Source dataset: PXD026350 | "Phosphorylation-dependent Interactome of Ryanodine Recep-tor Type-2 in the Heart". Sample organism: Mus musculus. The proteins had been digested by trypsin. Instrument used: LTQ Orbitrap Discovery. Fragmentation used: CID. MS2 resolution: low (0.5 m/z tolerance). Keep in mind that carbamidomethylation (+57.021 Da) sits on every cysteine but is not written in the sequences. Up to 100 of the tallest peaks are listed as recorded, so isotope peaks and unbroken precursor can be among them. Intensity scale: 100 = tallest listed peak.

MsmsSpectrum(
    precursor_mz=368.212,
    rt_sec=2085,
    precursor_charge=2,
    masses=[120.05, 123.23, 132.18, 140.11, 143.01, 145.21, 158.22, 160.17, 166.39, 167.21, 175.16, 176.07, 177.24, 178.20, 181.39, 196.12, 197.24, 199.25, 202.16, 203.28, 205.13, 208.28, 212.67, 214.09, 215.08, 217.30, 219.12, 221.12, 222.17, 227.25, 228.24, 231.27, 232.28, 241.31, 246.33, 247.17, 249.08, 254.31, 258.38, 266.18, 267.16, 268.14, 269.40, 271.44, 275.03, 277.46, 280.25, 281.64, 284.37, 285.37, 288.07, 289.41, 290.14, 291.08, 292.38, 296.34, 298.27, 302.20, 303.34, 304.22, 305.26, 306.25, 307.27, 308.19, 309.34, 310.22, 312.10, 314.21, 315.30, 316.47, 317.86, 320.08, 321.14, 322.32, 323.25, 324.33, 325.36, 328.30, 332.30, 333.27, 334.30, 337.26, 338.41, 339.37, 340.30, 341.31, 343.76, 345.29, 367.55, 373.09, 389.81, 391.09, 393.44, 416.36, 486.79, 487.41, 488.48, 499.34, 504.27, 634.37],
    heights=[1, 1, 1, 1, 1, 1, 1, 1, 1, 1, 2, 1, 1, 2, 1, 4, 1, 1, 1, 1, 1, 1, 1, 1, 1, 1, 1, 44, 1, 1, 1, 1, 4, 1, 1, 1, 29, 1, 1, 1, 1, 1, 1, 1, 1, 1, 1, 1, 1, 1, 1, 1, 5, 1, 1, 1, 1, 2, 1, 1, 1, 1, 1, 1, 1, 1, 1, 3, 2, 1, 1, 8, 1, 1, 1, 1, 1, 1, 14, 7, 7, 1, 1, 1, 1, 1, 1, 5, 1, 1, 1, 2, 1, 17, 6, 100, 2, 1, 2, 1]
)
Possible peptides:
1) TFAALGR (confidence 0.99)
PTMs: none
Calculated mass: 734.4075 Da
Observed mass: 734.409 Da
Explained peaks:
ion	m/z
a2	221.12
y2	232.28
b2	249.08
b3	320.08
y3	345.29
b4	391.09
y4	416.36
y5	487.41
y5 iso1	488.48